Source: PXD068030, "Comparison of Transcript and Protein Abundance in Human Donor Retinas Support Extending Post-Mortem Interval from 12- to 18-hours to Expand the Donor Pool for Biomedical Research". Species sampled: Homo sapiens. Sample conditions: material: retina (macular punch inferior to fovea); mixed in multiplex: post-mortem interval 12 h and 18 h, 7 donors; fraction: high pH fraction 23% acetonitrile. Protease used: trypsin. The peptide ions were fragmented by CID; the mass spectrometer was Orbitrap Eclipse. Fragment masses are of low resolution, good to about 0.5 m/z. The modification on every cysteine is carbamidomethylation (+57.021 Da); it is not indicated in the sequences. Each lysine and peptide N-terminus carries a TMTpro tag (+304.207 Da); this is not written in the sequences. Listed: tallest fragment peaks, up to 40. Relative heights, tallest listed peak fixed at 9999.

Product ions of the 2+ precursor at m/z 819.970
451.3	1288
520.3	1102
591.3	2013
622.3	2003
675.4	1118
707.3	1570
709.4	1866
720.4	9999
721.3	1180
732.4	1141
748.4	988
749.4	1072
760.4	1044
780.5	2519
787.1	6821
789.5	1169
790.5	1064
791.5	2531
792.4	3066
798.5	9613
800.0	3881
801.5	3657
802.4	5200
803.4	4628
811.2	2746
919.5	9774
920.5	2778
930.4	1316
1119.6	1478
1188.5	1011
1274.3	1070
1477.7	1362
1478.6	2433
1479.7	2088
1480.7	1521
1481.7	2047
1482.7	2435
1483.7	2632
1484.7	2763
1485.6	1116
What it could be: {"SQAEPLSGNK": "99%"}
Modifications: only the fixed ones
Calculated monoisotopic mass: 1637.9234 Da
Matched intensity: 35%
Organism: Homo sapiens
Observed mass: 1637.925 Da
Order not fixed by the main ion series: S1-Q2, P5-L6, G8-N9
Identified fragments:
b4: 720.4
y6: 919.5
y6+i: 920.5
parent-H2O^2: 811.2
b3: 591.3
y3: 622.3
y4: 709.4
y8: 1119.6
b6: 930.4
y1: 451.3
b4+i: 721.3
b2: 520.3
b9: 1188.5